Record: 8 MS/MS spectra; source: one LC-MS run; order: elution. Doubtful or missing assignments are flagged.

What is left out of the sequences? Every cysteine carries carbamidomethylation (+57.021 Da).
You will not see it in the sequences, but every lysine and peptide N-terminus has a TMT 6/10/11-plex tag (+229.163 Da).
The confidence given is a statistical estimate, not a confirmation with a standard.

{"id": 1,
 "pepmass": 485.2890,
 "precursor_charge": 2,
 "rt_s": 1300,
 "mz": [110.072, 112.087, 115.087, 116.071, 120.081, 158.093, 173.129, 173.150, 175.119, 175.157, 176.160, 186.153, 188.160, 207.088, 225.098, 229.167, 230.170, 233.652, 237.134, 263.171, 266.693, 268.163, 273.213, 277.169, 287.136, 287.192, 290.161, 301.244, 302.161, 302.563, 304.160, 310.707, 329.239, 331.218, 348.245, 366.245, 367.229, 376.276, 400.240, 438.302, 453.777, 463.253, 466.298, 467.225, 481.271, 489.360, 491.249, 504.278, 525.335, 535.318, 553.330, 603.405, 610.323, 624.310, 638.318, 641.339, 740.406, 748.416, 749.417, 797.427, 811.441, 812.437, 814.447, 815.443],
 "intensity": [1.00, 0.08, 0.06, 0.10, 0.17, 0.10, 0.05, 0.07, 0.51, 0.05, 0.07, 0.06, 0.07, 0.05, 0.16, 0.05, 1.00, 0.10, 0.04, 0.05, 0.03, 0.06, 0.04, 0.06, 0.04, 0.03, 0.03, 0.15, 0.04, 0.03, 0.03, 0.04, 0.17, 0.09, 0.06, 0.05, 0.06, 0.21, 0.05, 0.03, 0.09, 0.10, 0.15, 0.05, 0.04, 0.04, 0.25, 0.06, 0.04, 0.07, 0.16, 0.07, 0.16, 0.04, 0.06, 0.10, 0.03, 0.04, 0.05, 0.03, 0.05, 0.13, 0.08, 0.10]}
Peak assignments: no assignments
Suggested sequence: none found

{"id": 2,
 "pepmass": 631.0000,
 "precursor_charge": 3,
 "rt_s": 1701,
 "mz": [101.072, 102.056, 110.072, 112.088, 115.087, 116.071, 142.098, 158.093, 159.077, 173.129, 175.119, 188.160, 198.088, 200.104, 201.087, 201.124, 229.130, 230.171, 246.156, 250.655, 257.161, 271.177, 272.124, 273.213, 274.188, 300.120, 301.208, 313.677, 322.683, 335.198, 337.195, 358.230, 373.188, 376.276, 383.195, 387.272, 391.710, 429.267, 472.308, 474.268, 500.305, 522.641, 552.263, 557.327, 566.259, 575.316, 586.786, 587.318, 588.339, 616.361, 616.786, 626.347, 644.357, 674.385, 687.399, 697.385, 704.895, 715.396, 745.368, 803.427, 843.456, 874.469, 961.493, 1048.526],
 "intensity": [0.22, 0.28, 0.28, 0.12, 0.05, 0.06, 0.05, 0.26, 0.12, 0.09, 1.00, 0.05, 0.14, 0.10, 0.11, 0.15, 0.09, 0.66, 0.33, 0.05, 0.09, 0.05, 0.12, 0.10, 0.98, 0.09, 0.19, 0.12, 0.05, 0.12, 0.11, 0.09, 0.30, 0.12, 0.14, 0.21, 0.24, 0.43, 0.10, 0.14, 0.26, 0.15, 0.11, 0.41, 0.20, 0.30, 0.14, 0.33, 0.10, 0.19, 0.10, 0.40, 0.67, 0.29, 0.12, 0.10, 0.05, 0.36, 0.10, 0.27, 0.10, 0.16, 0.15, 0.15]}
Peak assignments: no assignments
Suggested sequence: unassigned

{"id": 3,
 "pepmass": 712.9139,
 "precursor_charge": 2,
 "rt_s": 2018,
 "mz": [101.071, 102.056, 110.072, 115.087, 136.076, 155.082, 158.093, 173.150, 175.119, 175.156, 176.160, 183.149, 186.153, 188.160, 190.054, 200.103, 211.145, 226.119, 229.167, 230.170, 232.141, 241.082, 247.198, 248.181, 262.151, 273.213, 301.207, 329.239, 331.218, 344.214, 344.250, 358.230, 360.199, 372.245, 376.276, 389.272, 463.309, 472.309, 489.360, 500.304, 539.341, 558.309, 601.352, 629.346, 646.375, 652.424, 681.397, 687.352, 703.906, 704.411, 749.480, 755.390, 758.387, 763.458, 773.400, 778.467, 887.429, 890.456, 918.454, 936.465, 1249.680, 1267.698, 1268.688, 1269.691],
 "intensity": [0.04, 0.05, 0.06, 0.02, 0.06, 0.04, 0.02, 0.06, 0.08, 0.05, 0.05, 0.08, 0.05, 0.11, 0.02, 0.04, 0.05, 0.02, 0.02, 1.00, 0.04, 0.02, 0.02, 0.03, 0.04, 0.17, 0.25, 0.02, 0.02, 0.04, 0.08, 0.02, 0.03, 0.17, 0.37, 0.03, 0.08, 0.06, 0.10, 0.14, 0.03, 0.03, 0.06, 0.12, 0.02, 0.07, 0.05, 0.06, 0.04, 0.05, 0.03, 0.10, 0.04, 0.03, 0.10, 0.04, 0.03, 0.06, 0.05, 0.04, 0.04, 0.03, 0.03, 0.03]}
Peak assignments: no assignments
Suggested sequence: unidentified

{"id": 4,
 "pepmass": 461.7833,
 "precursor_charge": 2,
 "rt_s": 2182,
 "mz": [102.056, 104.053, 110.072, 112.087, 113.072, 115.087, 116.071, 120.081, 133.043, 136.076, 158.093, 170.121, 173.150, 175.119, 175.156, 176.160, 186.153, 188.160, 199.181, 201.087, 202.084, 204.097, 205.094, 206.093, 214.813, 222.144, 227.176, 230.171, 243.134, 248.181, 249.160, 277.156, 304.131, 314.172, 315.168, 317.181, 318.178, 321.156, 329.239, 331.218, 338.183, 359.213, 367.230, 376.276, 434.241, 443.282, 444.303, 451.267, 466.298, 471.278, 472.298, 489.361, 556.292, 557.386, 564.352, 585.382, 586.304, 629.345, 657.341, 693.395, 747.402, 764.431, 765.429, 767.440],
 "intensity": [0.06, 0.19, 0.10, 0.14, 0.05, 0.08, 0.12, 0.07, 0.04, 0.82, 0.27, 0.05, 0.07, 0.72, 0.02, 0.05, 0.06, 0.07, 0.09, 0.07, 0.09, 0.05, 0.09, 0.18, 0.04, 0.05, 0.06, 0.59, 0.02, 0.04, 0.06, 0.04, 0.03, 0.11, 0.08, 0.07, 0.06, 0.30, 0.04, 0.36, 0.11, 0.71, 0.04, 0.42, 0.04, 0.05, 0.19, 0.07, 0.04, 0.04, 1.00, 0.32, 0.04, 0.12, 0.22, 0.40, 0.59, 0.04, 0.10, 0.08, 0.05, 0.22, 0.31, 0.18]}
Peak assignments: no assignments
Suggested sequence: no peptide assigned

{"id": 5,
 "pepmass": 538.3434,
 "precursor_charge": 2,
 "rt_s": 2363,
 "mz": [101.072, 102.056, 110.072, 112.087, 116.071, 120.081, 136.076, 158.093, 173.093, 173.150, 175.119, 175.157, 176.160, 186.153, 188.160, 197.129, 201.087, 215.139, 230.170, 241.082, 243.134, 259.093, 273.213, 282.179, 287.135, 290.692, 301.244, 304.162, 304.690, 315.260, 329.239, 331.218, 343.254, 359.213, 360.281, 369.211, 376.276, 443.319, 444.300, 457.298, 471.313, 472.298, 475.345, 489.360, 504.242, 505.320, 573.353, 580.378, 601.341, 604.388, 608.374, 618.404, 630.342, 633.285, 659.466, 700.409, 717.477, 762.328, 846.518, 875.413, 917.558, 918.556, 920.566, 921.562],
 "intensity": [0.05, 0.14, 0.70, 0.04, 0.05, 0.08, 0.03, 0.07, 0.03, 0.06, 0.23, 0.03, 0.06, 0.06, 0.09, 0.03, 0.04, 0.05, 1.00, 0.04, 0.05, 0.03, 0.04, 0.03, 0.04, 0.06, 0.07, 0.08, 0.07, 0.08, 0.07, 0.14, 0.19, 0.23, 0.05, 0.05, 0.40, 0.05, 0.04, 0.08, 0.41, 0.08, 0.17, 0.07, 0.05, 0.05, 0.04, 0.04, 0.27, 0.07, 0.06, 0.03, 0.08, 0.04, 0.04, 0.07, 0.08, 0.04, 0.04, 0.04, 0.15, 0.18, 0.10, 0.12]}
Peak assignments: no assignments
Suggested sequence: unidentified

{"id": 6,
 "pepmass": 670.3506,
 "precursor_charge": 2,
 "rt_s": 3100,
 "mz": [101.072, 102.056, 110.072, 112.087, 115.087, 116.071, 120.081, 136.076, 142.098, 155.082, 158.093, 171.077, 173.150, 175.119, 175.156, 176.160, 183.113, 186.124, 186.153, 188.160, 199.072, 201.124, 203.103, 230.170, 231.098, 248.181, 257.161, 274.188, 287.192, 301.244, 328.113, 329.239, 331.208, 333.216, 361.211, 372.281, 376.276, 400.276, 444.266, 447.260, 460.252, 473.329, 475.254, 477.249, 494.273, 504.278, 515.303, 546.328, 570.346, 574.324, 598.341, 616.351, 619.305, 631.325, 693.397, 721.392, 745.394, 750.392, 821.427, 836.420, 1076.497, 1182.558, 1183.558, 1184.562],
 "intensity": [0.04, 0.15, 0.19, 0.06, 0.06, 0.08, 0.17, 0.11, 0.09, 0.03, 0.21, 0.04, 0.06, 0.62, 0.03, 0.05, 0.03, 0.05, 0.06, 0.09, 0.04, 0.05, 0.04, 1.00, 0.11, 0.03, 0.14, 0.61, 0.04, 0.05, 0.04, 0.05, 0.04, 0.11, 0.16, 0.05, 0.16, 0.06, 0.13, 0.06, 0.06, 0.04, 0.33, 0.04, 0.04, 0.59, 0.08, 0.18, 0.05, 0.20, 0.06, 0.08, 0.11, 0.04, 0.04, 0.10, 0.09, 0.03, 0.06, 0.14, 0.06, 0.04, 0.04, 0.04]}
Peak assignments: 175.12: y1 +R, 619.31: y5, 361.21: b1 +M, 721.39: b4 +FNV, 158.09: y1-NH3, 333.22: a1, 693.40: a4, 102.06: E immonium, 112.09: R-NH3 immonium, 120.08: F immonium, 230.17: whole tag
Suggested sequence: MFNVESVER
Confidence: unlikely
Likely interfering peptide: VDATEESDLAQQYGVR [z=3] - 274.19: y2, 331.21: y3, 444.27: b2, 494.27: y4, 515.30: b3, 616.35: b4, 745.39: b5, 750.39: y6, 821.43: y7, 1076.50: b8

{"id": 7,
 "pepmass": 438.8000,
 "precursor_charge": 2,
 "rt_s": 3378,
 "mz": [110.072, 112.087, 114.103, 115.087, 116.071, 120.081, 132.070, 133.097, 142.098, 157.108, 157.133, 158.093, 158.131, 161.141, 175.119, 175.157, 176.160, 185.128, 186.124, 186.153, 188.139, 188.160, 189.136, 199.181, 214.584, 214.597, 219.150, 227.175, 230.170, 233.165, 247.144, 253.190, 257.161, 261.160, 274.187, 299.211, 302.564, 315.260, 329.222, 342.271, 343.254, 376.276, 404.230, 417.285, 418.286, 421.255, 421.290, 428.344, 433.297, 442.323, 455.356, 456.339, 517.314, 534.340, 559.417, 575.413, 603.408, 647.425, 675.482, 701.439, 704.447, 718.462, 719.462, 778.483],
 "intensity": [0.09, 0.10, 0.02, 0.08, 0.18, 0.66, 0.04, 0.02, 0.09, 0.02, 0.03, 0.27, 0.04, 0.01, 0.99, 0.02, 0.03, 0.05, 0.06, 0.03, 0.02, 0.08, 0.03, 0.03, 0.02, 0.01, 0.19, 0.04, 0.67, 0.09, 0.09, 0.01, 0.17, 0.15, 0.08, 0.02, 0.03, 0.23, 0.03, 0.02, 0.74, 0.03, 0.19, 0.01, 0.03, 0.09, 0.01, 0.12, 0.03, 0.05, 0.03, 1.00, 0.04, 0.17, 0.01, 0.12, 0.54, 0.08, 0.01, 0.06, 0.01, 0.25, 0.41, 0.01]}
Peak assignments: no assignments
Suggested sequence: none found

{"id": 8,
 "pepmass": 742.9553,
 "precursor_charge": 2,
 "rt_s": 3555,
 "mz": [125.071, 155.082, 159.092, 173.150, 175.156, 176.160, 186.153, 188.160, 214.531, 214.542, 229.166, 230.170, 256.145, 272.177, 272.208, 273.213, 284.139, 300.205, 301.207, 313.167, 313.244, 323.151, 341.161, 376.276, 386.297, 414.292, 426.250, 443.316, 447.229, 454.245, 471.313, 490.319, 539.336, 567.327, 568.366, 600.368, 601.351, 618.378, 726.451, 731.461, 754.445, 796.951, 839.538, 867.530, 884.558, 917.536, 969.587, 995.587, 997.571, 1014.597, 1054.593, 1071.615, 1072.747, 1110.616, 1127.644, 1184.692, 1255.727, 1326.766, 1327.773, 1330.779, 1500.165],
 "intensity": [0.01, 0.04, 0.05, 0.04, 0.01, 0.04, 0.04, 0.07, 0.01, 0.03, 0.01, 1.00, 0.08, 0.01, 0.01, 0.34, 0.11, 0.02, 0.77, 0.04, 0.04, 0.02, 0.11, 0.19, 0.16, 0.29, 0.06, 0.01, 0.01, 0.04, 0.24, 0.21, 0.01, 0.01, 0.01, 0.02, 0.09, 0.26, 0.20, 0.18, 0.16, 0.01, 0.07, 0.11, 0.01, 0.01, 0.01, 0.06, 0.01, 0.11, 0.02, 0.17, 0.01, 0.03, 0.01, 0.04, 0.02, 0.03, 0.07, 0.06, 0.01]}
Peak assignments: no assignments
Suggested sequence: no confident match

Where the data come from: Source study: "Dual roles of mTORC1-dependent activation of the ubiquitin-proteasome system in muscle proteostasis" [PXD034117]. In terms of species, the sample is from Mus musculus. Recorded for this sample: material: skeletal muscle. Proteins were cut into peptides with trypsin. MS instrument: Q Exactive HF.